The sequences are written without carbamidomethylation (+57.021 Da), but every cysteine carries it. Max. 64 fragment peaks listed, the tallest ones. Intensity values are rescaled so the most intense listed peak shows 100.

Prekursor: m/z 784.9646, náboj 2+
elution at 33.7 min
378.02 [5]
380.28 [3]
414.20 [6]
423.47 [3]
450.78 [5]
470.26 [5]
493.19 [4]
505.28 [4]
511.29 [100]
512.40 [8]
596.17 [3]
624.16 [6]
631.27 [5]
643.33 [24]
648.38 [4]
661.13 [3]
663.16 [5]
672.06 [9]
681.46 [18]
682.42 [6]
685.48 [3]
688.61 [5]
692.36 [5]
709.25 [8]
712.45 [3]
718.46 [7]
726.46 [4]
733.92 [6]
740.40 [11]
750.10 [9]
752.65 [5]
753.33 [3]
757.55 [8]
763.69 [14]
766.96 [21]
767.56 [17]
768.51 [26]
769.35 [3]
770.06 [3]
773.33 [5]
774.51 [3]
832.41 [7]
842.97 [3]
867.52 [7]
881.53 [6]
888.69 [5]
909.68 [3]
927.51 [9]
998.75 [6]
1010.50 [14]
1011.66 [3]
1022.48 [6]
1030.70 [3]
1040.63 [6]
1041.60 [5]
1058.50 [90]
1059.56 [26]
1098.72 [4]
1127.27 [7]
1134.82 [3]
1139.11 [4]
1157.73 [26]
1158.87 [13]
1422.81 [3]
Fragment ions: 414.20 is y4, 511.29 is y5, 681.46 is y7, 768.51 is y8, 881.53 is y9, 1010.50 is y10, 1157.73 is y11, 643.33 is y12²⁺, 672.06 is y13²⁺, 888.69 is b8, 1058.50 is b10, 493.19 is y5-H2O, 927.51 is b9-H2O, 1040.63 is b10-H2O, 512.40 is y5 M+1, 682.42 is y7 M+1, 769.35 is y8 M+1, 1011.66 is y10 M+1, 1059.56 is b10 M+1, 1158.87 is y11 M+1
Matches:
#1 LLGKFELSGIPPAAR, 99%
Mass error: +3.8 ppm
Intensity explained: 61%
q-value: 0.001
From protein: Glucose-regulated protein 78, putative (Tb11.02.5450, Q384Q5)
Location: 481-495

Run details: Sample from Trypanosoma brucei. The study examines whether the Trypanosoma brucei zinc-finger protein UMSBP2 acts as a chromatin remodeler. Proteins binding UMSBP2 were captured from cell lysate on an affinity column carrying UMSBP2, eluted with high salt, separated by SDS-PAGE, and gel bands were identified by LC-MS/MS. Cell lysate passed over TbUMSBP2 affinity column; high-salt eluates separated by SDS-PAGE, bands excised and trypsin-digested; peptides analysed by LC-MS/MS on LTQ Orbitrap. Sample conditions: material: cell lysate; treatment: affinity pull-down with TbUMSBP2 bait; extract: high-salt eluate, SDS-PAGE gel band, tryptic digest. Proteins were digested with trypsin. Instrument: LTQ Orbitrap (fragmentation by CID). Fragment masses are of low resolution, good to about 0.5 m/z.